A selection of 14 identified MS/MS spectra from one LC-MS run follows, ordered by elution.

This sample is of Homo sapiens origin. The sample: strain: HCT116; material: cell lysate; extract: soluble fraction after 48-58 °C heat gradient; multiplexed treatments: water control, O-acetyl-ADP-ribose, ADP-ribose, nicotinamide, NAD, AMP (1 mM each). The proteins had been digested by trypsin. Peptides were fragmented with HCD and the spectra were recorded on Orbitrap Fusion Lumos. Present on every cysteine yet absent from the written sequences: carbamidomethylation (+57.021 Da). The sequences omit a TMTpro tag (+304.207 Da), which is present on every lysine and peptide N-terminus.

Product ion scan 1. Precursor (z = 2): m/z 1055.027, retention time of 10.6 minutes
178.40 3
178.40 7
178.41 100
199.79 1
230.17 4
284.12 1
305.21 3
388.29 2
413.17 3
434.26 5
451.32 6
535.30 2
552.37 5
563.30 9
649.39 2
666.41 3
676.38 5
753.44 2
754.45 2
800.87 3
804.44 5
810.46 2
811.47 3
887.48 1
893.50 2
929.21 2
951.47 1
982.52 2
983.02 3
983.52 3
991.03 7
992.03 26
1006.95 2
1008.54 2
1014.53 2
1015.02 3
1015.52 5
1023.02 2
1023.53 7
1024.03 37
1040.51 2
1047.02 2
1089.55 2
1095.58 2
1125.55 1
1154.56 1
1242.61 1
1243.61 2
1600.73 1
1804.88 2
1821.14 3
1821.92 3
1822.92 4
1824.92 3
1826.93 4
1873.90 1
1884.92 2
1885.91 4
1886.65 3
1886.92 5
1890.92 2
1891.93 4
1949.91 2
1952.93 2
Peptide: EEIQM[+15.9949]SNM[+15.9949]GSNTK
Conf.: highly likely
Bonds covered: 10 of 12
Observed mass: 2108.039 Da
Ions assigned:
305.21  tag ion
434.26  b1
451.32  y1
535.30  a2
552.37  y2
563.30  b2
666.41  y3
676.38  b3
753.44  y4
804.44  b4
810.46  y5
887.48  b5-CH4SO
893.50  y6-CH4SO
951.47  b5
1023.02  precursor-CH4SO^2+

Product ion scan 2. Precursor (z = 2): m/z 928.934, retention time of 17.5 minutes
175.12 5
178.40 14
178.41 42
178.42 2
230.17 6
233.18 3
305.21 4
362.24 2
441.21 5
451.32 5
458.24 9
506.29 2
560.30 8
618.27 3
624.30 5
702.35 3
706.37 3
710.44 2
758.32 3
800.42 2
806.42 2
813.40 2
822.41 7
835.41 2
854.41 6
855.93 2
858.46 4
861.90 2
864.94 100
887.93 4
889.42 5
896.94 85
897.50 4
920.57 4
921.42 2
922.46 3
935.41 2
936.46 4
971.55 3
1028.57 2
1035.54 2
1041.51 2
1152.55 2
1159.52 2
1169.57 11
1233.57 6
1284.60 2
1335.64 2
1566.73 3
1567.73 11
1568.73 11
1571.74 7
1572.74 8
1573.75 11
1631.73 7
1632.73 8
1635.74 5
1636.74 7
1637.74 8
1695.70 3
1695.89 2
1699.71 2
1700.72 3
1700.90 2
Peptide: GM[+15.9949]DQGLLGM[+15.9949]CPGER
Conf.: highly likely
Bonds covered: 7 of 13
Observed mass: 1855.853 Da
Ions assigned:
175.12  y1
305.21  tag ion
362.24  b1
441.21  y4-NH3
458.24  y4
560.30  b3-CH4SO
618.27  y5
624.30  b3
758.32  y7-CH4SO
858.46  b6-CH4SO
896.94  precursor-CH4SO^2+
922.46  b6
935.41  y8
971.55  b7-CH4SO
1028.57  b8-CH4SO
1035.54  b7
1041.51  y10-CH4SO
1169.57  y11-CH4SO
1233.57  y11
1284.60  y12-CH4SO
1335.64  b10-CH4SO

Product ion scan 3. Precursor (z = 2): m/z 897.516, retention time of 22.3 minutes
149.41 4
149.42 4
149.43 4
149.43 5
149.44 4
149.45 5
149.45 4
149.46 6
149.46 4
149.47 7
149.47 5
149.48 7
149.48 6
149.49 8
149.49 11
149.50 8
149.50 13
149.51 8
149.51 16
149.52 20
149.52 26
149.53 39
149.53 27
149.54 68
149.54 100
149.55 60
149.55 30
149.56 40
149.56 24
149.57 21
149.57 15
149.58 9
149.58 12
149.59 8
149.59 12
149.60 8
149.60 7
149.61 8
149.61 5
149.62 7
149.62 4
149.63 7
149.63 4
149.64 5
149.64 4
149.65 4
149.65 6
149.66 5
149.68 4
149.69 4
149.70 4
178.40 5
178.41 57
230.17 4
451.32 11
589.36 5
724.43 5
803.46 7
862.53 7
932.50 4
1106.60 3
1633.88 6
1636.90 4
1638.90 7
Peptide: GGAVVDEGPTGVK
Conf.: highly likely
Bonds covered: 5 of 12
Observed mass: 1793.017 Da
Ions assigned:
451.32  y1
589.36  b4
803.46  b6
862.53  y6
932.50  b7
1106.60  y8

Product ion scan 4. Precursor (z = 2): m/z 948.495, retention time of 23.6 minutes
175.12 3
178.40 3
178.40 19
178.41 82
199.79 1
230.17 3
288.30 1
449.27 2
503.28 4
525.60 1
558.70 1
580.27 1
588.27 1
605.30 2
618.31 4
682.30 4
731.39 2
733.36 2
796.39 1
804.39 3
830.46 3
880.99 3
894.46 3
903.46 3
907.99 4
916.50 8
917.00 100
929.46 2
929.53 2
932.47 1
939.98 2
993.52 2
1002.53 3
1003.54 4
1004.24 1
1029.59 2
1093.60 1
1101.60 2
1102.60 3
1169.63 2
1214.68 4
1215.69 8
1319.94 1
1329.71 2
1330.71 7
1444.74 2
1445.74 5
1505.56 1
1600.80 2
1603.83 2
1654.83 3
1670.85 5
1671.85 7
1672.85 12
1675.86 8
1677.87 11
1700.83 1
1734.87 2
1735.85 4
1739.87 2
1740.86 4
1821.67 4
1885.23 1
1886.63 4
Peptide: M[+15.9949]DDIVVVAQGSQASR
Conf.: highly likely
Bonds covered: 10 of 14
Observed mass: 1894.975 Da
Ions assigned:
175.12  y1
503.28  b2-CH4SO
588.27  y6-NH3
605.30  y6
618.31  b3-CH4SO
682.30  b3
731.39  b4-CH4SO
733.36  y7
804.39  y8
830.46  b5-CH4SO
894.46  b5
903.46  y9
916.50  precursor-CH4SO^2+
929.53  b6-CH4SO
939.98  precursor-NH3^2+
993.52  b6
1002.53  y10
1003.54  y10 M+1
1101.60  y11
1214.68  y12
1329.71  y13
1444.74  y14

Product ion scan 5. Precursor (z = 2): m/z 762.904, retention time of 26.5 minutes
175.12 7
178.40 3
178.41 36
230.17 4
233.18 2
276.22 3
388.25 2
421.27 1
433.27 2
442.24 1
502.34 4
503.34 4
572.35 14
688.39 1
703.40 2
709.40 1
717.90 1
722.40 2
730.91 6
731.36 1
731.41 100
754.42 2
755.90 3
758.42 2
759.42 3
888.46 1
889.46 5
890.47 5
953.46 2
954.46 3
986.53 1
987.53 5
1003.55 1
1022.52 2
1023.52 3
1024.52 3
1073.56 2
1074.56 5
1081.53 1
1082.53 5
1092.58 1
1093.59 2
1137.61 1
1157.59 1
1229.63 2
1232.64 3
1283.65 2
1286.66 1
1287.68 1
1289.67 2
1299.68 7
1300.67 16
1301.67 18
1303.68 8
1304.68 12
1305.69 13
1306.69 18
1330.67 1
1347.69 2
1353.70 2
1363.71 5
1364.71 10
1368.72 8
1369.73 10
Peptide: M[+15.9949]SVEADINGLR
Conf.: highly likely
Bonds covered: 5 of 10
Observed mass: 1523.793 Da
Ions assigned:
175.12  y1
442.24  y4-NH3
572.35  y5
703.40  b4-CH4SO
730.91  precursor-CH4SO^2+
758.42  y7
889.46  b6-CH4SO
953.46  b6
986.53  y9
1073.56  y10

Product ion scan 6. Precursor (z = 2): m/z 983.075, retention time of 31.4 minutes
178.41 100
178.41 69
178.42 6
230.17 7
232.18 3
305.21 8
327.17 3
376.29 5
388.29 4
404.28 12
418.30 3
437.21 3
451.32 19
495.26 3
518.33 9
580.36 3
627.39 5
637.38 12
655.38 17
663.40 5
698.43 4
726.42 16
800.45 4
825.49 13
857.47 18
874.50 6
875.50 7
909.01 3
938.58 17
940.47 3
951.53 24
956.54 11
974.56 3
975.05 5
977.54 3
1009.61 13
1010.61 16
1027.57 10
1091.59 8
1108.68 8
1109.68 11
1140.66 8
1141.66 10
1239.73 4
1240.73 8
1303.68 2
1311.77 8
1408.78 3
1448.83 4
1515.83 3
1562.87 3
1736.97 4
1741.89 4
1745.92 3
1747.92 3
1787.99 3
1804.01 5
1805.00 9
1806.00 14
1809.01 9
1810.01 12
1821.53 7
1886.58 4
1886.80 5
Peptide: VNHAVLAVGYGEK
Conf.: almost certain
Bonds covered: 12 of 12
Observed mass: 1964.135 Da
Ions assigned:
305.21  tag ion
376.29  a1
404.28  b1
451.32  y1
518.33  b2
580.36  y2
627.39  a3
637.38  y3
655.38  b3
698.43  a4
726.42  b4
800.45  y4
825.49  b5
857.47  y5
938.58  b6
956.54  y6
974.56  precursor-NH3^2+
1009.61  b7
1010.61  b7 M+1
1027.57  y7
1108.68  b8
1140.66  y8
1141.66  y8 M+1
1239.73  y9

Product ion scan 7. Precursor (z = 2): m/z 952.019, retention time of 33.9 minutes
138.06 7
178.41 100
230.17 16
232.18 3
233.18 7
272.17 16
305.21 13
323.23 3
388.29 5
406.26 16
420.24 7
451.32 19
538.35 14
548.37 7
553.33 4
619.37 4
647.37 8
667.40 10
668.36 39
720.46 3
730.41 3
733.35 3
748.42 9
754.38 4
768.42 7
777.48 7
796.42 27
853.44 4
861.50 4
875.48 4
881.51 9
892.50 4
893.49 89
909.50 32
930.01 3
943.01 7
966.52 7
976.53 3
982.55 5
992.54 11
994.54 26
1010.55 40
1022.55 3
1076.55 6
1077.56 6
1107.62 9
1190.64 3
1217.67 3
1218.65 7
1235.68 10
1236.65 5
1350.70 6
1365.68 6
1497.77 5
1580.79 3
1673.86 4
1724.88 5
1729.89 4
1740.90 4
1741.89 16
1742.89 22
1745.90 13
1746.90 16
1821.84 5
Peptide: TFDQLTPEESK
Conf.: almost certain
Bonds covered: 9 of 10
Observed mass: 1902.023 Da
Ions assigned:
305.21  tag ion
406.26  b1
451.32  y1
538.35  y2
553.33  b2
667.40  y3
668.36  b3
768.42  a4
796.42  b4
875.48  y5-H2O
881.51  a5
893.49  y5
909.50  b5
943.01  precursor-H2O^2+
976.53  y6-H2O
982.55  a6
992.54  b6-H2O
994.54  y6
1010.55  b6
1217.67  y8-H2O
1235.68  y8
1236.65  b8
1350.70  y9
1365.68  b9
1497.77  y10

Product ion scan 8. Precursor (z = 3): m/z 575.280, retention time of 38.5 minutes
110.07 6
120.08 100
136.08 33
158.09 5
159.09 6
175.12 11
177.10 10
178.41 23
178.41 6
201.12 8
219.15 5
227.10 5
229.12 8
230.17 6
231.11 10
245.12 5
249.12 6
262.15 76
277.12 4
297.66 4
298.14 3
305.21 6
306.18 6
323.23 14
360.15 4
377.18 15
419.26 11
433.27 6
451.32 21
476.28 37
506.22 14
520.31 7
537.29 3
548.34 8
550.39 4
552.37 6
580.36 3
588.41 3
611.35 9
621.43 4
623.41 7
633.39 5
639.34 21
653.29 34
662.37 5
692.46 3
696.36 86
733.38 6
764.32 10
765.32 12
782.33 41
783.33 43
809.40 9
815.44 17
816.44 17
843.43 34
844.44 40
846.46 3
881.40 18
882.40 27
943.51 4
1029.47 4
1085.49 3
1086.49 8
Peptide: NGYGFVEFEDSR
Conf.: almost certain
Bonds covered: 11 of 11
Observed mass: 1722.818 Da
Ions assigned:
120.08  imm F
136.08  imm Y
158.09  y1-NH3
175.12  y1
201.12  int VE-CO
229.12  int VE
245.12  y2-NH3
249.12  int EF-CO
262.15  y2
277.12  int EF
305.21  tag ion
360.15  y3-NH3
377.18  y3
419.26  b1
476.28  b2
506.22  y4
611.35  a3
639.34  b3
653.29  y5
696.36  b4
764.32  y6-H2O
782.33  y6
815.44  a5
816.44  a5 M+1
843.43  b5
881.40  y7
1085.49  y9

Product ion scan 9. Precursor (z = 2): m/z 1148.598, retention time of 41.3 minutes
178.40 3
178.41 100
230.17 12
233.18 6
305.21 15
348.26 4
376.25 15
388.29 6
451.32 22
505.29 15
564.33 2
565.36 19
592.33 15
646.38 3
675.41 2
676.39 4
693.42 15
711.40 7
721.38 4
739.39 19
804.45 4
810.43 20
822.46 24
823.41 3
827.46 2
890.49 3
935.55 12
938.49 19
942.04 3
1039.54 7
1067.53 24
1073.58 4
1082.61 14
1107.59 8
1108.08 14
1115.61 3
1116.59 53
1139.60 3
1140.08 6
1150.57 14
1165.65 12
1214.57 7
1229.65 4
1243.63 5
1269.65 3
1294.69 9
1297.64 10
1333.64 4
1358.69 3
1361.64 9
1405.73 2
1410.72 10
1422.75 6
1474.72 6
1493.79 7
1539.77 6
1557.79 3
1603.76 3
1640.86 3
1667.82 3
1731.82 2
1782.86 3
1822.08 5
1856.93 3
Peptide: AESFAQEM[+15.9949]FIEQNK
Conf.: almost certain
Bonds covered: 13 of 13
Observed mass: 2295.181 Da
Ions assigned:
305.21  tag ion
348.26  a1
376.25  b1
451.32  y1
505.29  b2
564.33  a3
565.36  y2
592.33  b3
675.41  y3-H2O
676.39  y3-NH3
693.42  y3
711.40  a4
721.38  b4-H2O
739.39  b4
804.45  y4-H2O
810.43  b5
822.46  y4
935.55  y5
938.49  b6
1039.54  a7
1067.53  b7
1082.61  y6
1116.59  precursor-CH4SO^2+
1139.60  precursor-H2O^2+
1140.08  precursor-NH3^2+
1150.57  b8-CH4SO
1165.65  y7-CH4SO
1214.57  b8
1229.65  y7
1294.69  y8-CH4SO
1297.64  b9-CH4SO
1333.64  a9
1358.69  y8
1361.64  b9
1410.72  b10-CH4SO
1422.75  y9-CH4SO
1474.72  b10
1493.79  y10-CH4SO
1539.77  y10-H2O
1557.79  y10
1603.76  b11
1640.86  y11-CH4SO
1667.82  b12-CH4SO
1731.82  b12
1856.93  y13-CH4SO

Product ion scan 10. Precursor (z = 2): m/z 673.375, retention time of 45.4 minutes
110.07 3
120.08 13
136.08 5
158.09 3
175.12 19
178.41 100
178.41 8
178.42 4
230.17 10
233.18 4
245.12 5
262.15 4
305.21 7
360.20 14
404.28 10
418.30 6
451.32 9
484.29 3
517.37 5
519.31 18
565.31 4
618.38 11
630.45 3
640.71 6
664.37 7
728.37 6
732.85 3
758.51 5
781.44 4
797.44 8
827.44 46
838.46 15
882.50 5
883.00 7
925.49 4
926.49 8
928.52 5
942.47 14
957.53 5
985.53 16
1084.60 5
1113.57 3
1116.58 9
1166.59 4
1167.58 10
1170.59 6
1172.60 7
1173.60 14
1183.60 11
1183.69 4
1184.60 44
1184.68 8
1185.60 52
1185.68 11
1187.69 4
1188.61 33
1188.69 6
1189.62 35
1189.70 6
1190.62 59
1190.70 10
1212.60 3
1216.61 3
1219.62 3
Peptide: VDVYGFVSR
Conf.: almost certain
Bonds covered: 8 of 8
Observed mass: 1344.735 Da
Ions assigned:
120.08  imm F
136.08  imm Y
158.09  y1-NH3
175.12  y1
245.12  y2-NH3
262.15  y2
305.21  tag ion
404.28  b1
519.31  b2
565.31  y5
618.38  b3
664.37  precursor-H2O^2+
728.37  y6
781.44  b4
827.44  y7
838.46  b5
942.47  y8
957.53  a6
985.53  b6
1084.60  b7

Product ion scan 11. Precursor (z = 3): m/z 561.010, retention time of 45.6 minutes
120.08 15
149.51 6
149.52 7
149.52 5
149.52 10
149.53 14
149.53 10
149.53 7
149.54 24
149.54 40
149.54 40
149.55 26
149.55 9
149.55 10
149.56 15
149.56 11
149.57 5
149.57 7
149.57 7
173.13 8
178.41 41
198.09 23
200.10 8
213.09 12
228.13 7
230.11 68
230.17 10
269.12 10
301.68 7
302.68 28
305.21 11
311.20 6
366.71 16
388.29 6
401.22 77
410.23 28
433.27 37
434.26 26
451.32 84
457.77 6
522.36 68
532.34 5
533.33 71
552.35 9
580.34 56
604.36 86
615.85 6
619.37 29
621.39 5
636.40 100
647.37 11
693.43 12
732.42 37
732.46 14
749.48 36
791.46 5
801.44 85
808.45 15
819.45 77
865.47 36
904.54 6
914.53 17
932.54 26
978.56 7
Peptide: EVAQSLLNAK
Conf.: almost certain
Bonds covered: 9 of 9
Observed mass: 1680.008 Da
Ions assigned:
200.10  int AQ
228.13  int LN
305.21  tag ion
434.26  b1
451.32  y1
522.36  y2
533.33  b2
604.36  b3
619.37  y3-NH3
636.40  y3
732.42  b4
732.46  y4-NH3
749.48  y4
791.46  a5
801.44  b5-H2O
819.45  b5
904.54  a6
914.53  b6-H2O
932.54  b6

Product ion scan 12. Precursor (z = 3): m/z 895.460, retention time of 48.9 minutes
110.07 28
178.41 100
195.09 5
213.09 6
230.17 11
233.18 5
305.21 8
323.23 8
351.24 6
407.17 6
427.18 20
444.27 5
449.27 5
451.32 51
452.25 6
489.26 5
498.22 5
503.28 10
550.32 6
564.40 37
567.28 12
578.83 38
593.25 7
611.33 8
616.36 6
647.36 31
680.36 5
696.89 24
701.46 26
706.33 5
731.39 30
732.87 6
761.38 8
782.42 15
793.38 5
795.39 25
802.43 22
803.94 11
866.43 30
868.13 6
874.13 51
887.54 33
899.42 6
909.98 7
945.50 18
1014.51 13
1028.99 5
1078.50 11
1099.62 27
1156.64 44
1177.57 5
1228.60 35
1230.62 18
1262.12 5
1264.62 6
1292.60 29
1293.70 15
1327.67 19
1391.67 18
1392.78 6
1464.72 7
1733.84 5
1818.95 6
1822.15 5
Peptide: M[+15.9949]DIDAPDVDVHGPDWHLK
Conf.: almost certain
Bonds covered: 15 of 17
Observed mass: 2683.358 Da
Ions assigned:
110.07  imm H
195.09  int HG
213.09  int PD
305.21  tag ion
351.24  y3^2+
407.17  int HGPD
427.18  int PDVD
444.27  y4^2+
451.32  y1
452.25  b1
503.28  b2-CH4SO
550.32  y6^2+
564.40  y2
567.28  b2
578.83  y7^2+
616.36  b3-CH4SO
647.36  y8^2+
680.36  b3
696.89  y9^2+
701.46  y3
731.39  b4-CH4SO
793.38  b12^2+
795.39  b4
802.43  b5-CH4SO
803.94  y11^2+
866.43  b5
874.13  precursor-CH4SO^3+
887.54  y4
899.42  b14^2+
909.98  y13^2+
945.50  y14^2+
1014.51  b7-CH4SO
1078.50  b7
1099.62  y6
1156.64  y7
1177.57  b8
1228.60  b9-CH4SO
1292.60  b9
1293.70  y8
1327.67  b10-CH4SO
1391.67  b10
1392.78  y9
1464.72  b11-CH4SO
1733.84  b14-CH4SO
1818.95  y13

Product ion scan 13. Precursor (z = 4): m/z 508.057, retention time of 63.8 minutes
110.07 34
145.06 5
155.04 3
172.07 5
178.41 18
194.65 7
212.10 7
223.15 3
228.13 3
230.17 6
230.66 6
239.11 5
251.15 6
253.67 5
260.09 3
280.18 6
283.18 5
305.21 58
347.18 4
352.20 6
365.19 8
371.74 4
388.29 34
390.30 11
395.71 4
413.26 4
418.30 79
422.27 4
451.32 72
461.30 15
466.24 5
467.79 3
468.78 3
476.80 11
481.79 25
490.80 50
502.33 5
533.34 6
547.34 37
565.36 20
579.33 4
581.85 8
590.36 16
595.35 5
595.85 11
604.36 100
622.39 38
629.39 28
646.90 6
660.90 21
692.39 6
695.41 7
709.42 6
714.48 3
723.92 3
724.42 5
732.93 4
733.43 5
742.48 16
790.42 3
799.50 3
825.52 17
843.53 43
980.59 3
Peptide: LPNLTHLNLSGNK
Conf.: almost certain
Bonds covered: 11 of 12
Observed mass: 2028.199 Da
Ions assigned:
110.07  imm H
145.06  int SG
172.07  int GN
212.10  int PN
223.15  int HL-CO
228.13  int NL
239.11  int TH
251.15  int HL
283.18  y2^2+
305.21  tag ion
352.20  int LTH
365.19  int HLN
390.30  a1
418.30  b1
451.32  y1
466.24  int NLTH
481.79  b6-H2O^2+
490.80  b6^2+
547.34  b7^2+
565.36  y2
595.35  b8-H2O^2+
595.85  b8-NH3^2+
604.36  b8^2+
622.39  y3
629.39  b3
660.90  b9^2+
692.39  y4-NH3
695.41  b10-H2O^2+
709.42  y4
714.48  a4
723.92  b11-H2O^2+
724.42  b11-H2O^2+ M+1
732.93  b11^2+
733.43  b11^2+ M+1
742.48  b4
825.52  b5-H2O
843.53  b5
980.59  b6

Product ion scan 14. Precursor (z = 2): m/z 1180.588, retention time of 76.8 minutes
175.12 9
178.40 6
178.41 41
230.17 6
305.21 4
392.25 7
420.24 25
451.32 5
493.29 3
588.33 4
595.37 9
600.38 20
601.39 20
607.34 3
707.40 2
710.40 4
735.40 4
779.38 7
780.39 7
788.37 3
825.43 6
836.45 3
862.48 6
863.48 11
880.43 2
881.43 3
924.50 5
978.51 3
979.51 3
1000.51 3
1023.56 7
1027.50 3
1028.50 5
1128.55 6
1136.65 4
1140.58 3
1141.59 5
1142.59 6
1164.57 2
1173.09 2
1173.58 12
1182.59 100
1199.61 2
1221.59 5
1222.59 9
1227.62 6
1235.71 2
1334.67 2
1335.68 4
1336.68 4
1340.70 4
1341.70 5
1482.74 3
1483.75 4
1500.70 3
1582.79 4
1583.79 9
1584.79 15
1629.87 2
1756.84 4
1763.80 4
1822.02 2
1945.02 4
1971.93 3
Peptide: STNGDTFLGGEDFDQALLR
Conf.: highly likely
Bonds covered: 10 of 18
Observed mass: 2359.161 Da
Ions assigned:
175.12  y1
305.21  tag ion
392.25  b1
493.29  b2
600.38  y5
607.34  b3
779.38  b5
862.48  y7
880.43  b6
1027.50  b7
1140.58  b8